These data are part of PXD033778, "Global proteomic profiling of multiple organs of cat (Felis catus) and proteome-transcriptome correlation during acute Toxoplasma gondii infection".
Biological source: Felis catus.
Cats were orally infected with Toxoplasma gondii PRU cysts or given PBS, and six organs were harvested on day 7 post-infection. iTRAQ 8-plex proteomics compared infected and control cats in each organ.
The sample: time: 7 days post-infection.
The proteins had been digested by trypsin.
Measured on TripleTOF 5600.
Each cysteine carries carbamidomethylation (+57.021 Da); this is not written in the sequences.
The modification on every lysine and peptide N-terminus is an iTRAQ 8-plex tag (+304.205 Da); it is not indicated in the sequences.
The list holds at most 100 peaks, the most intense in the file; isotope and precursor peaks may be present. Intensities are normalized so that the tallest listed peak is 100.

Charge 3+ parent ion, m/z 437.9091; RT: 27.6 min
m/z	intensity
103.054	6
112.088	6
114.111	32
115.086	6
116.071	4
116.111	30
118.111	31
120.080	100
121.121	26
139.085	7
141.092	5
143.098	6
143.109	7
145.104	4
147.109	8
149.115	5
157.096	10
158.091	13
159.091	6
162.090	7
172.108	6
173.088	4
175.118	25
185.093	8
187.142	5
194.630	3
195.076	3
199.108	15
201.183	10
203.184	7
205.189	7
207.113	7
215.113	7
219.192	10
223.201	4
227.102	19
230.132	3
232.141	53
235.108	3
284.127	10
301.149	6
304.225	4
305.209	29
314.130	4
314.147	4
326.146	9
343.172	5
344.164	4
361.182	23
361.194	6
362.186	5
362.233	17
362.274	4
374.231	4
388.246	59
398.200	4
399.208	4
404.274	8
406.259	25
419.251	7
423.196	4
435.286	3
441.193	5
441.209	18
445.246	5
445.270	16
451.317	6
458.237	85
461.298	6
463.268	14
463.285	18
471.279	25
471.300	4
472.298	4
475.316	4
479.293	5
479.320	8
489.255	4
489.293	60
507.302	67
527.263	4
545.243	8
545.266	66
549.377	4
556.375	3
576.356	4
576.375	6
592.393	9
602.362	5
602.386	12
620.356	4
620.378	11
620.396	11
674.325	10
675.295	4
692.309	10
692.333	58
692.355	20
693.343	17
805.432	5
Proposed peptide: TTIFSPEGR
Certainty: very high
Also possible: none close
Modifications: only the fixed ones
Chemical formula: C51[13C]7H94N15[15N]O18
Calculated monoisotopic mass: 1310.7137 Da
Precursor mass error: -6.3 ppm
Backbone bonds with an ion: 8 of 8
Protein: Proteasome subunit alpha type (PSMA4, A0ABI7XE94)
Residues: 9-17
Measured neutral mass: 1310.705 Da
Peak annotations:
| m/z | ion |
|---|---|
| 175.118 | y1 |
| 232.141 | y2 |
| 361.182 | y3 |
| 458.237 | y4 |
| 545.266 | y5 |
| 692.333 | y6 |
| 805.432 | y7 |
| 406.259 | b1 |
| 507.302 | b2 |
| 620.396 | b3 |
| 158.091 | y1-NH3 |
| 215.113 | y2-NH3 |
| 343.172 | y3-H2O |
| 441.209 | y4-NH3 |
| 527.263 | y5-H2O |
| 674.325 | y6-H2O |
| 675.295 | y6-NH3 |
| 489.293 | b2-H2O |
| 602.386 | b3-H2O |
| 479.320 | a2 |
| 592.393 | a3 |
| 157.096 | int(SP-CO) |
| 185.093 | int(SP) |
| 199.108 | int(PE-CO) |
| 207.113 | int(FS-CO) |
| 227.102 | int(PE) |
| 235.108 | int(FS) |
| 445.246 | int(IFSP) |
| 112.088 | imm. R-NH3 |
| 114.111 | reporter ion |
| 116.111 | reporter ion |
| 118.111 | reporter ion |
| 121.121 | reporter ion |
| 362.186 | y3 isotope |
| 693.343 | y6 isotope |